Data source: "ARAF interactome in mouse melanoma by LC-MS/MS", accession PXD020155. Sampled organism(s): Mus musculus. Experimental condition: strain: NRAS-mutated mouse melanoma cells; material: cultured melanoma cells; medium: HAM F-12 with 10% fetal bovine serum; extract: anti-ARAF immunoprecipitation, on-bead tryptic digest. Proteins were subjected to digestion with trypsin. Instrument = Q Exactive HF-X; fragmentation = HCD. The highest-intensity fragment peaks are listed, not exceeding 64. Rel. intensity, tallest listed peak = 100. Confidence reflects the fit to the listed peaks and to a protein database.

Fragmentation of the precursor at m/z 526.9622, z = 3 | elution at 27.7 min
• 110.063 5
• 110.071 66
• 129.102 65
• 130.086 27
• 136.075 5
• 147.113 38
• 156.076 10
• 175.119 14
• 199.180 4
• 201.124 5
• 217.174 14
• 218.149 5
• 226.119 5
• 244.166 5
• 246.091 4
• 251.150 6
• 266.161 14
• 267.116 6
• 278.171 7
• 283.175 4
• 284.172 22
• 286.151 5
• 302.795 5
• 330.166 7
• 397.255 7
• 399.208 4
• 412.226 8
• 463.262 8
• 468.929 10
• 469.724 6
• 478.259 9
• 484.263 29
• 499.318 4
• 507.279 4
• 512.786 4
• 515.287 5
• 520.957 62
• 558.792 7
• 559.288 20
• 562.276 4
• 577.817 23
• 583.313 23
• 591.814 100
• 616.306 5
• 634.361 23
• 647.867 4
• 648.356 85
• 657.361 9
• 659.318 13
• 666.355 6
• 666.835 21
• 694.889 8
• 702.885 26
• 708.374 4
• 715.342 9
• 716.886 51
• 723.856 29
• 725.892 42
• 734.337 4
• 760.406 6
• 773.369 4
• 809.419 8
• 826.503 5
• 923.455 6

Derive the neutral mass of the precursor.
1577.865 Da, obtained as 3 × (m/z − 1.00728).

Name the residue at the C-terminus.
Lysine (K).

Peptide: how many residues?
12 residues long.

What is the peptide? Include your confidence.
  REIRQLEQELHK 99%

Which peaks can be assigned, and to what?
110.071,H immonium
129.102,y1-H2O
130.086,y1-NH3
147.113,y1
251.150,internal LH
266.161,y2-H2O
278.171,b4^2+
284.172,y2
286.151,b2
397.255,y3
463.262,b7^2+
520.957,parent-H2O^3+
591.814,b9^2+
648.356,b10^2+
702.885,y11-H2O^2+
708.374,b11-NH3^2+
716.886,b11^2+

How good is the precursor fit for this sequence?
From the calculated m/z, 526.9619, an error of +0.6 ppm follows.

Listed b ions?
b2, b4, b7, b9, b10 and b11.